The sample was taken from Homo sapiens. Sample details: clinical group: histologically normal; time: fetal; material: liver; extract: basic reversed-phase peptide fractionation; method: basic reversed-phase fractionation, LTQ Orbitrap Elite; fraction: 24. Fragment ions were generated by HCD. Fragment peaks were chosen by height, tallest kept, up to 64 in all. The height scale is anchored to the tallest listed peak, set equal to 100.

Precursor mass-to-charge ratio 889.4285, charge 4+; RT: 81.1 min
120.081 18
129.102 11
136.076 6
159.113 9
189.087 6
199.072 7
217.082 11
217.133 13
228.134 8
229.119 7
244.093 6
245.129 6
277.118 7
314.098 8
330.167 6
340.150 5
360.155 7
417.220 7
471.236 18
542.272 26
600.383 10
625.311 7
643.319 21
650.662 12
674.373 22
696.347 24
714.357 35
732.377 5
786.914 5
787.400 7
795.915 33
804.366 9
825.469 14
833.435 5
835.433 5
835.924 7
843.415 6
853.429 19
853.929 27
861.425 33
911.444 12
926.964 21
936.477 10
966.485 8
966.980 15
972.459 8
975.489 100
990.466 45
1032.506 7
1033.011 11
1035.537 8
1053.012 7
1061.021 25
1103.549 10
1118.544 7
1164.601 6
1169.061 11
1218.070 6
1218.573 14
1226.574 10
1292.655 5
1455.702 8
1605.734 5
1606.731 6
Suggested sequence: SVFHATAFELDTDGNPFDQDIYGREELRSPK (confidence 99%)
Calculated monoisotopic mass: 3553.6750 Da
Mass error: +2.8 ppm
Cleavages seen: 17 of 30
Source protein: Serpin H1 (SERPINH1, P50454)
Residues: 350-380
Species: Homo sapiens
Precursor neutral mass: 3553.685 Da
Fragment matches: y(5) 600.383, y(11)^2+ 674.373, y(13)^2+ 795.915, y(14)^2+ 853.429, y(15)^2+ 926.964, y(16)^2+ 975.489, y(16)^3+ 650.662, y(17)^2+ 1032.506, y(18)^2+ 1061.021, y(19)^2+ 1118.544, y(20)^2+ 1169.061, y(21)^2+ 1226.574, b(4) 471.236, b(5) 542.272, b(6) 643.319, b(7) 714.357, b(8) 861.425, b(9) 990.466, b(10) 1103.549, b(11) 1218.573, y(1)-H2O 129.102, y(13)-H2O^2+ 786.914, y(13)-NH3^2+ 787.400, y(16)-H2O^2+ 966.485, y(16)-NH3^2+ 966.980, y(21)-NH3^2+ 1218.070, b(6)-H2O 625.311, b(7)-H2O 696.347, b(8)-H2O 843.415, b(9)-H2O 972.459, a(2) 159.113, a(8) 833.435, internal-DT-CO 189.087, internal-DT-H2O 199.072, internal-DT 217.082, internal-PF-CO 217.133, internal-LD 229.119, internal-DQ 244.093, internal-PF 245.129, internal-FE 277.118, internal-LDT 330.167, internal-PFD 360.155, immonium F 120.081, immonium Y 136.076, y(14)^2+ iso1 853.929, y(17)^2+ iso1 1033.011